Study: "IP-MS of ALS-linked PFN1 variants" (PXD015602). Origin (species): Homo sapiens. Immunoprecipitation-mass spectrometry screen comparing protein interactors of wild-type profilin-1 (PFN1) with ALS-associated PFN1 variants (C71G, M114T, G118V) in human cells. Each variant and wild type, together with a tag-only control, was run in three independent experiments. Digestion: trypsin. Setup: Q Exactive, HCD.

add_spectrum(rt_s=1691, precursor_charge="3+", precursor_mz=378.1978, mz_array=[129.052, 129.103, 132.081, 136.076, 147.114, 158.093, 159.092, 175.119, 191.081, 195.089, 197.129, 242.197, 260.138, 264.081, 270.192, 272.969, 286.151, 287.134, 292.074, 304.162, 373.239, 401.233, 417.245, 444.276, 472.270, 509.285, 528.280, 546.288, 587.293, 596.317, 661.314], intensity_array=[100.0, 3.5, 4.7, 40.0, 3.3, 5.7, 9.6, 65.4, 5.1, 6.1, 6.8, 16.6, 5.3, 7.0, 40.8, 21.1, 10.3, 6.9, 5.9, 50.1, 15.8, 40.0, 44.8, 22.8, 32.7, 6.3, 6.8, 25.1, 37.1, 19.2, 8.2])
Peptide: RLMADELER (confidence 99%)
Theoretical neutral mass: 1131.5706 Da
Share of listed intensity explained: 64%
Bonds covered: 7 of 8
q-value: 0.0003
Species: Homo sapiens
Neutral mass: 1131.572 Da
Order not shown by the fragments: R1-L2
Assigned peaks: y1-NH3 at 158.09, y1 at 175.12, a2 at 242.20, b2 at 270.19, y2-H2O at 286.15, y2-NH3 at 287.13, y2 at 304.16, a3 at 373.24, b3 at 401.23, y3 at 417.25, a4 at 444.28, b4 at 472.27, y4-H2O at 528.28, y4 at 546.29, b5 at 587.29, y5 at 661.31